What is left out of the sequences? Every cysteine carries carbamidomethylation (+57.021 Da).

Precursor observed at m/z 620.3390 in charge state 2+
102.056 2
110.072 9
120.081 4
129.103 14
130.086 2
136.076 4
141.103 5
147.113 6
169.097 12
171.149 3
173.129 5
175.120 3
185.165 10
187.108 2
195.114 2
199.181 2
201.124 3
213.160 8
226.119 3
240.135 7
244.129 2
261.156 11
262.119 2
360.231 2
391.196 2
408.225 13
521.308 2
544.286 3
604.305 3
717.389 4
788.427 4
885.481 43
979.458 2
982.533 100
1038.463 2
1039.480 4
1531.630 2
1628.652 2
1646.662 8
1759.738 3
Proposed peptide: VSAPPAIQQSGGK - 99%
Modified residues: none
Molecular formula: C53H90N16O18
Precursor mass error: +1.2 ppm
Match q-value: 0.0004
Source protein: C2 domain-containing protein (Tb11.01.2730, Q383I3)
Precursor neutral mass: 1238.663 Da
Marked peaks:
102.056 2 ?
110.072 9 ?
120.081 4 ?
129.103 14 y1-H2O
130.086 2 y1-NH3
136.076 4 ?
141.103 5 ?
147.113 6 y1
169.097 12 b2-H2O
171.149 3 ?
173.129 5 ?
175.120 3 ?
185.165 10 ?
187.108 2 b2
195.114 2 int(PP)
199.181 2 ?
201.124 3 ?
213.160 8 ?
226.119 3 ?
240.135 7 b3-H2O
244.129 2 y3-NH3
261.156 11 y3
262.119 2 ?
360.231 2 ?
391.196 2 ?
408.225 13 ?
521.308 2 ?
544.286 3 ?
604.305 3 y6
717.389 4 y7
788.427 4 y8
885.481 43 y9
979.458 2 ?
982.533 100 y10
1038.463 2 ?
1039.480 4 ?
1531.630 2 ?
1628.652 2 ?
1646.662 8 ?
1759.738 3 ?

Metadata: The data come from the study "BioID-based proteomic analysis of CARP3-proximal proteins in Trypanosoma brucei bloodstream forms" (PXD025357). The biological material was derived from Trypanosoma brucei. Proteins were subjected to digestion with trypsin. Instrument of acquisition: Q Exactive. Note that fragments of known charge are reported as if singly charged.